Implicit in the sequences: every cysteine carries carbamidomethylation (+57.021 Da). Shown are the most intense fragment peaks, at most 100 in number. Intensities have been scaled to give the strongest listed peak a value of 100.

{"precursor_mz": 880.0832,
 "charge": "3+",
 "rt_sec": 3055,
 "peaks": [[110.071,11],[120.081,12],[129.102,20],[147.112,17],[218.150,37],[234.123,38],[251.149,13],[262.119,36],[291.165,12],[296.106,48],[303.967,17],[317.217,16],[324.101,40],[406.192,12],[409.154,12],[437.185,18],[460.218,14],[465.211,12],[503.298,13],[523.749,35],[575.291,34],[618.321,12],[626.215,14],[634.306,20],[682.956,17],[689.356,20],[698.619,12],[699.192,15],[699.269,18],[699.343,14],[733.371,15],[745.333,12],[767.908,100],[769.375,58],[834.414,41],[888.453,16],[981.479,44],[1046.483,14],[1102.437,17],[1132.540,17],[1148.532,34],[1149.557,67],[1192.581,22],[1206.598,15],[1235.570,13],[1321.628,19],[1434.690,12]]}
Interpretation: LHDEDHTVVASNNGPAFTVEVDGSK (0.99)
PTMs: none | Molecular formula: C112H172N32O42 | Theoretical neutral mass: 2637.2307 Da | Mass error: -1.1 ppm | Share of listed intensity explained: 33% | Cleavages seen: 12 of 24 | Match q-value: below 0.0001 | Source protein: Propionyl-CoA carboxylase alpha chain, mitochondrial (Pcca, Q91ZA3) | Protein positions: 561-585 | Observed mass: 2637.228 Da | Order not fixed by the main ion series: L1-H2, D3-V9, A10-S11, P15-A16, E20-V21, G23-S24
Fragment ions: 110.07 imm(H); 120.08 imm(F); 129.10 y1-H2O; 147.11 y1; 251.15 b2; 291.17 y3; 406.19 y4; 465.21 b8-H2O^2; 523.75 b9^2; 575.29 y11^2; 634.31 y6; 733.37 y7; 745.33 b14^2; 834.41 y8; 981.48 y9; 1046.48 b9; 1132.54 y11-NH3; 1206.60 y12; 1434.69 y14

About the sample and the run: The specimen is from Mus musculus. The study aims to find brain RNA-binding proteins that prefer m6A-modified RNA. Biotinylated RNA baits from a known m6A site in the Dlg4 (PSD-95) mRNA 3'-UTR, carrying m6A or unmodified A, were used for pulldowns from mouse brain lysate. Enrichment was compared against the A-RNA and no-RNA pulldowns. The sample was digested using trypsin. The measurements were made on Q Exactive HF.